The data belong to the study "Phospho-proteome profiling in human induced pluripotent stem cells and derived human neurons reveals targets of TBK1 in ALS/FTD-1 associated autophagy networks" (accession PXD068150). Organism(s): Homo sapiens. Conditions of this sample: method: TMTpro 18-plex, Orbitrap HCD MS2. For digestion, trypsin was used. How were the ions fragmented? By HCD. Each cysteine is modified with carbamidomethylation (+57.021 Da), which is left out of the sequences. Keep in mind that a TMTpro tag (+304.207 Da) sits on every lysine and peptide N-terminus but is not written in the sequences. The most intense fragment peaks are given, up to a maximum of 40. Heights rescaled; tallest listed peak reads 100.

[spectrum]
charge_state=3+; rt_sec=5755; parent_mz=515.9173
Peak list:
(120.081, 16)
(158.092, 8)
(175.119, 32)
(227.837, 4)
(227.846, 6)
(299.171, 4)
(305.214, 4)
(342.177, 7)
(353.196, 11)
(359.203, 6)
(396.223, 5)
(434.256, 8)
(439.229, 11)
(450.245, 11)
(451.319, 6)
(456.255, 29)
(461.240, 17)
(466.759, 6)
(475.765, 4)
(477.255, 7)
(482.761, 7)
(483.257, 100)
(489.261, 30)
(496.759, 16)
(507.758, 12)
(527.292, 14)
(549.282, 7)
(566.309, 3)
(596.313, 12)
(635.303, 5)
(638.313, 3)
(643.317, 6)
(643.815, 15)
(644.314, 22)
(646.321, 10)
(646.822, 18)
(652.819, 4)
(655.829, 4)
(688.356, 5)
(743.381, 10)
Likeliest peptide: EDRFS[Phospho]APPSR, 99%
Modifications: phosphorylation on S5
Molecular formula: C57[13C]7H102N17[15N]2O23P
Theoretical neutral mass: 1544.7309 Da
Precursor mass error: -0.5 ppm
Matched intensity: 66%
Backbone bonds with an ion: 7 of 9
Taxon: Homo sapiens
Measured neutral mass: 1544.730 Da
Assigned peaks:
175.119,y1
359.203,y3
456.255,y4
527.292,y5
434.256,b1
549.282,b2
353.196,b3^2
158.092,y1-17
342.177,y3-17
439.229,y4-17
596.313,y6-98
743.381,y7-98
450.245,y8-98^2
507.758,y9-98^2
688.356,b3-17
461.240,b5-98^2
496.759,b6-98^2
483.257,p-98^3
120.081,imm(F)
305.214,tag ion